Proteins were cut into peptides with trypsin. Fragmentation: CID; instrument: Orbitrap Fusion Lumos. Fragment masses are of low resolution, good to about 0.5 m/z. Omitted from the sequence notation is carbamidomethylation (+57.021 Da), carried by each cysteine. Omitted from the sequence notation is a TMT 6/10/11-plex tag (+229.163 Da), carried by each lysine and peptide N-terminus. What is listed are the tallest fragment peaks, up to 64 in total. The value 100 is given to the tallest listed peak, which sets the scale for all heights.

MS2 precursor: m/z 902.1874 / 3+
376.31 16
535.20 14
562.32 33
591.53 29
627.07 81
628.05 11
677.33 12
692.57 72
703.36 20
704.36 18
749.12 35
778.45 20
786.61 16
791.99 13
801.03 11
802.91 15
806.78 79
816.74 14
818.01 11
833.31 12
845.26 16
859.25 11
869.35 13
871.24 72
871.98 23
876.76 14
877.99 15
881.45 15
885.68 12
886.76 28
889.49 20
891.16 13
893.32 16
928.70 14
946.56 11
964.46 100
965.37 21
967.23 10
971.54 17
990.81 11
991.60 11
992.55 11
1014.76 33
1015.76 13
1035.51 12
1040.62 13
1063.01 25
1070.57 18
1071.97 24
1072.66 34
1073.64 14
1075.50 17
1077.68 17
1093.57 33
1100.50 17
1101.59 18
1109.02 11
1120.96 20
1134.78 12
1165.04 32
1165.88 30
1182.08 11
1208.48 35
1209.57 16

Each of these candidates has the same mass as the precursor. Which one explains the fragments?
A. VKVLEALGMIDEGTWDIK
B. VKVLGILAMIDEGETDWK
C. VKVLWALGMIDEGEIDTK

It's B: VKVLGILAMIDEGETDWK. For the b and y ions, the match counts are 5 for A, 18 for B and 3 for C.

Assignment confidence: 0.99
Interpreted peaks:
376.31,y1
562.32,y2
677.33,y3
778.45,y4
964.46,y6
1093.57,y7
1208.48,y8
591.53,b7^2+
627.07,b8^2+
692.57,b9^2+
749.12,b10^2+
806.78,b11^2+
871.24,b12^2+
1014.76,b15^2+
1165.04,b17^2+
889.49,y5-H2O
1075.50,y7-H2O
965.37,y6 M+1
1209.57,y8 M+1